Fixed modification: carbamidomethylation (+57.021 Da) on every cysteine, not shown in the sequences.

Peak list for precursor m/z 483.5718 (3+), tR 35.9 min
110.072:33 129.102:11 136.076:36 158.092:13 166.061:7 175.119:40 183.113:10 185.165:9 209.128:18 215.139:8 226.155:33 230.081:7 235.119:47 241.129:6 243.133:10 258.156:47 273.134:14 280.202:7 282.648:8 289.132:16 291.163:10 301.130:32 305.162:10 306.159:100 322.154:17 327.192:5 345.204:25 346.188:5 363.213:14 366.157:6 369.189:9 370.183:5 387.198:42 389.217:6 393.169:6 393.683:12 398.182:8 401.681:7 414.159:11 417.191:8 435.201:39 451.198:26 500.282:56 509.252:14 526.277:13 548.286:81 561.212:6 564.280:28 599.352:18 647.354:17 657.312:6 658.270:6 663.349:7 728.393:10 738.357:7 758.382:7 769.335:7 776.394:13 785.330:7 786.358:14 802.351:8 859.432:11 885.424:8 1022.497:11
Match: KPHYM[Oxidation]EVLEMR (0.99)
Modifications: oxidation on M5
Chemical formula: C63H101N17O18S2
Calculated mass: 1447.6952 Da
Error: -1.1 ppm
Bonds covered: 9 of 10
From protein: DNA-directed RNA polymerase II subunit GRINL1A (POLR2M, P0CAP2)
Observed mass: 1447.694 Da
Order not shown by the fragments: K1-P2
Peak annotations:
110.072 → immonium H
136.076 → immonium Y
158.092 → y1-17
175.119 → y1
209.128 → b2-17
215.139 → LE-28 internal
226.155 → b2
235.119 → PH internal
243.133 → LE internal
273.134 → HY-28 internal
289.132 → y2-17
301.130 → HY internal
306.159 → y2
345.204 → b3-18
346.188 → b3-17
363.213 → b3
393.169 → b6-17^2
398.182 → PHY internal
401.681 → b6^2
417.191 → y3-18
435.201 → y3
509.252 → b4-17
526.277 → b4
548.286 → y4
647.354 → y5
738.357 → b6-64
758.382 → y6-18
776.394 → y6
785.330 → b6-17
802.351 → b6
859.432 → y7-64
1022.497 → y8-64

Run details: The material is from Homo sapiens. Protein cleavage by trypsin. Fragmentation type: HCD.